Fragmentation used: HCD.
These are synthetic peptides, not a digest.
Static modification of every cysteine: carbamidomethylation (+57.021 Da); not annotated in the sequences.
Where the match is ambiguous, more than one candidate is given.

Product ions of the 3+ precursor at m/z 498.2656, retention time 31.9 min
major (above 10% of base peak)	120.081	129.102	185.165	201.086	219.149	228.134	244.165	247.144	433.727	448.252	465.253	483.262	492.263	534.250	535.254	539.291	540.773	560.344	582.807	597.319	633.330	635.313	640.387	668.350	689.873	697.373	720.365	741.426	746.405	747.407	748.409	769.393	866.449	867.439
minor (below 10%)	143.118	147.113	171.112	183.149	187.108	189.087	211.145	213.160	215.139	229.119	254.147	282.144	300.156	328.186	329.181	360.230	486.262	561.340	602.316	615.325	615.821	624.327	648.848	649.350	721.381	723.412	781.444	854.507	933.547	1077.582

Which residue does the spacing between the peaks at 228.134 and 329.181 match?
Gap of 101.047 observed, consistent with residue mass 101.048 for threonine (T).

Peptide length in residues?
14 residues.

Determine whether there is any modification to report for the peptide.
None to report.

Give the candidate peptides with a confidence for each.
GGLTSPIFCSTKPK
Reliability: very strong
Lower-ranked matches: n/a

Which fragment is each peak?
- y(9)++, 539.291
- y(11)++, 633.330
- y(10)++, 582.807
- y(7), 867.439
- Imm-F, 120.081
- prec-H2O+++, 492.263
- y(12)++, 689.873
- b(3), 228.134
- y(2), 244.165
- y(6), 720.365
- y(5), 560.344
- y(1)-H2O, 129.102
- y(9), 1077.582
- b(4), 329.181
- y(1), 147.113
- y(11)-H2O++, 624.327

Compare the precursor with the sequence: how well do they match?
The mass error is -0.4 ppm, as the calculated m/z is 498.2658.

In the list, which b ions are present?
b3 and b4.

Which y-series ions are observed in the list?
y1, y2, y5, y6, y7, y9, y10, y11 and y12.